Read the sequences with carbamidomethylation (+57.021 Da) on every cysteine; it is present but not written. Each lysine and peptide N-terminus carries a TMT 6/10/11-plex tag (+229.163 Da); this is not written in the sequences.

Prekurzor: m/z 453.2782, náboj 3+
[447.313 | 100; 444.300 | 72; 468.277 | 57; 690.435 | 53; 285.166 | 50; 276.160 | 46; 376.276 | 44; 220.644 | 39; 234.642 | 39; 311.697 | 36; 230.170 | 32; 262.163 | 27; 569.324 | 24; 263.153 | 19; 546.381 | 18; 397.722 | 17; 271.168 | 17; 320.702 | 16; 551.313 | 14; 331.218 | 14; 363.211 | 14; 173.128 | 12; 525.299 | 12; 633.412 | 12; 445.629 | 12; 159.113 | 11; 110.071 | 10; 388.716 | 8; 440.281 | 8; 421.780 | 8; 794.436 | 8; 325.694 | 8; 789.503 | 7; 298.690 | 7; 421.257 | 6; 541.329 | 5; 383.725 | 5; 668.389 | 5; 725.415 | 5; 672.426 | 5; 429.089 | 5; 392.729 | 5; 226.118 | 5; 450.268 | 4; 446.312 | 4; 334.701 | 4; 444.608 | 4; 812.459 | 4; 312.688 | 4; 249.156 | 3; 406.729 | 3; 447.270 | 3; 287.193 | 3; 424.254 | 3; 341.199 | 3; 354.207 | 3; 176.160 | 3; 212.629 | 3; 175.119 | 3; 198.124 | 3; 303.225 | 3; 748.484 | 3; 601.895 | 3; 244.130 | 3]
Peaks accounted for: imm(H) 110.071 | int(VGS-H2O) 226.118 | tag ion 230.170 | b2++ 234.642 | int(VGS) 244.130 | b3-H2O++ 276.160 | b3++ 285.166 | a1 303.225 | b4-H2O++ 325.694 | b1 331.218 | b4++ 334.701 | b5-H2O++ 354.207 | b5++ 363.211 | y1 376.276 | b6-H2O++ 397.722 | b6++ 406.729 | a2 440.281 | parent-H2O+++ 447.270 | y2 447.313 | b2-H2O 450.268 | b2 468.277 | a3 541.329 | y3 546.381 | b3-H2O 551.313 | b3 569.324 | y4 633.412 | b4 668.389 | y5-H2O 672.426 | y5 690.435 | b5 725.415 | y6 789.503 | b6-H2O 794.436
Plausible peptides:
- THTVGSVAK (0.99)
Modifications: only the fixed ones
Chemical formula: C54[13C]8H106N14[15N]2O17
Precursor error: -0.2 ppm
Bond coverage: 8 of 8
From protein: Villin-1 (Vil1, A6JVU7)
Protein positions: 361-369
Neutral mass: 1356.813 Da

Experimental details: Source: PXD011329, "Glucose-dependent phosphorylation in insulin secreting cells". The sample was taken from Rattus norvegicus. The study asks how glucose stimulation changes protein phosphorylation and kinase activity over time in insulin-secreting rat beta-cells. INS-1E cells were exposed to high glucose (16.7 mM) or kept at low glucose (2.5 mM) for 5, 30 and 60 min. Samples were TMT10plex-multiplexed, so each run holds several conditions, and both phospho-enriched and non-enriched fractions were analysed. Proteolysis was carried out with trypsin. The instrument used was LTQ Orbitrap Elite.